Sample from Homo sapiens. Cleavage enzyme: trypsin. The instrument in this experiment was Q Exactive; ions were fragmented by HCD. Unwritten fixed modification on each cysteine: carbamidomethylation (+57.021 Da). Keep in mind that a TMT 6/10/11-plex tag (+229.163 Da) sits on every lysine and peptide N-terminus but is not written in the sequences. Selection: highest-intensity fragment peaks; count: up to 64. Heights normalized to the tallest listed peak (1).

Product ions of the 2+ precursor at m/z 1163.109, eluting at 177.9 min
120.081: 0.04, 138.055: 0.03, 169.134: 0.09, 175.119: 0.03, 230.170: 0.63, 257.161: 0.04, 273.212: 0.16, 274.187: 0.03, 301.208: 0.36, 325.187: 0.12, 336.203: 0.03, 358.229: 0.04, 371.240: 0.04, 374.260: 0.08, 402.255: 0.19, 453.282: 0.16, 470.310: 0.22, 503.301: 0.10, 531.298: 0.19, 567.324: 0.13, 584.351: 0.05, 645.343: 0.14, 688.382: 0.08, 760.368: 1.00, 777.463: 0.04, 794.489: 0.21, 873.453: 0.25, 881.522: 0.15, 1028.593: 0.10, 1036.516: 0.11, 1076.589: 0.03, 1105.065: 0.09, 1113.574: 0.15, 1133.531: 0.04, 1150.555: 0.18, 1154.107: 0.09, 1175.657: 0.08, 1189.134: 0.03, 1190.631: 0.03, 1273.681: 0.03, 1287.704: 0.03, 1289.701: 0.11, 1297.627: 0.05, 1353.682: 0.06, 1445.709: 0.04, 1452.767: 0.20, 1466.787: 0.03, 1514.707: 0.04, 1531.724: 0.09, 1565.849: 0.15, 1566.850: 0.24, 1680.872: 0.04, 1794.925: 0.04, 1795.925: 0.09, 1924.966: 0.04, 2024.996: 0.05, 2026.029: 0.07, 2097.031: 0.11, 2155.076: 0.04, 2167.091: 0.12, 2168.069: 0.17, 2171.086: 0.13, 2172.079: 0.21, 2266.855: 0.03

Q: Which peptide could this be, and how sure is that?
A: ATENDIYNFFSPLNPVRV
Probability: 99%

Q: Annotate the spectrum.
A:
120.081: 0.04 imm. F, 138.055: 0.03 none, 169.134: 0.09 none, 175.119: 0.03 none, 230.170: 0.63 intact tag, 257.161: 0.04 y2-NH3, 273.212: 0.16 a1, 274.187: 0.03 y2, 301.208: 0.36 b1, 325.187: 0.12 int(PLN), 336.203: 0.03 none, 358.229: 0.04 none, 371.240: 0.04 none, 374.260: 0.08 a2, 402.255: 0.19 b2, 453.282: 0.16 y4-NH3, 470.310: 0.22 y4, 503.301: 0.10 a3, 531.298: 0.19 b3, 567.324: 0.13 y5-NH3, 584.351: 0.05 y5, 645.343: 0.14 b4, 688.382: 0.08 none, 760.368: 1.00 b5, 777.463: 0.04 y7-NH3, 794.489: 0.21 y7, 873.453: 0.25 b6, 881.522: 0.15 y8, 1028.593: 0.10 y9, 1036.516: 0.11 b7, 1076.589: 0.03 none, 1105.065: 0.09 none, 1113.574: 0.15 none, 1133.531: 0.04 b8-NH3, 1150.555: 0.18 b8, 1154.107: 0.09 precursor-H2O++, 1175.657: 0.08 y10, 1189.134: 0.03 none, 1190.631: 0.03 none, 1273.681: 0.03 none, 1287.704: 0.03 none, 1289.701: 0.11 y11, 1297.627: 0.05 b9, 1353.682: 0.06 none, 1445.709: 0.04 none, 1452.767: 0.20 y12, 1466.787: 0.03 none, 1514.707: 0.04 b11-NH3, 1531.724: 0.09 b11, 1565.849: 0.15 y13, 1566.850: 0.24 y13 iso1, 1680.872: 0.04 y14, 1794.925: 0.04 y15, 1795.925: 0.09 none, 1924.966: 0.04 none, 2024.996: 0.05 y17, 2026.029: 0.07 none, 2097.031: 0.11 none, 2155.076: 0.04 none, 2167.091: 0.12 none, 2168.069: 0.17 none, 2171.086: 0.13 none, 2172.079: 0.21 none, 2266.855: 0.03 none

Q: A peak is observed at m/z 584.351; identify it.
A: m/z 584.351 is y5: the last 5 residues (NPVRV), charge 1+.

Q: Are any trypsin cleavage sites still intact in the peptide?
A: 1 missed, following R17.